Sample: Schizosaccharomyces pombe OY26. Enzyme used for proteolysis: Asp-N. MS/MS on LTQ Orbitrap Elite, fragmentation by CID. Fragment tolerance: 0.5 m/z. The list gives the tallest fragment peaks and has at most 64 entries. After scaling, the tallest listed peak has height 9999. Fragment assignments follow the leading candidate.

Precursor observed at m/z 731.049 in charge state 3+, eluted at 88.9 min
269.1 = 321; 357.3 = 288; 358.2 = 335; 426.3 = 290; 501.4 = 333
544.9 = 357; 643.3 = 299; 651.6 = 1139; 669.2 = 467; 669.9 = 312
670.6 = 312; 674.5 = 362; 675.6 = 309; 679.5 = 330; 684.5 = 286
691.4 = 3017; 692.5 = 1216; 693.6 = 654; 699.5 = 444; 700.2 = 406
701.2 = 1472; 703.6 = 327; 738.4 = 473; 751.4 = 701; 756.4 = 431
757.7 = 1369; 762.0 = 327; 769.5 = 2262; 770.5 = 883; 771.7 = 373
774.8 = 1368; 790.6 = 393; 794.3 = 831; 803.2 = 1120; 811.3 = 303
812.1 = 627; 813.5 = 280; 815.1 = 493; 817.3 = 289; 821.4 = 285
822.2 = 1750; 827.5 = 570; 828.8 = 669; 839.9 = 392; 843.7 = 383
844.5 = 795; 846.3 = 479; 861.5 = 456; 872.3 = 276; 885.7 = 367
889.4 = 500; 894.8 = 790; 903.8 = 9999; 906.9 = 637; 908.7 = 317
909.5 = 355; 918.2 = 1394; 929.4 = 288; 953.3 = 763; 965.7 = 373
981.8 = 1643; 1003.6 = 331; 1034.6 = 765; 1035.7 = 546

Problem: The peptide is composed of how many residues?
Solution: 20 residues long.

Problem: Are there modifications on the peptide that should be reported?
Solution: Modifications to report: none.

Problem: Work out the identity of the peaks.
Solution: b3-H2O 269.1, y3 357.3, y10++ 544.9, y12++ 651.6, y13++ 701.2, y14++ 757.7, y15++ 822.2, b16++ 861.5, y16++ 903.8, b17++ 918.2, y18++ 981.8

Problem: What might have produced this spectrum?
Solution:
* DNGVYELVNVSSRSNSLPLK	confident, 99%

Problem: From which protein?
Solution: Putative coatomer subunit alpha (SPBPJ4664.04, Q96WV5), residues 394 to 413.

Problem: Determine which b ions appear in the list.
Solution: b16 and b17.

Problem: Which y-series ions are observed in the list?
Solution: y3, y10, y12, y13, y14, y15, y16 and y18.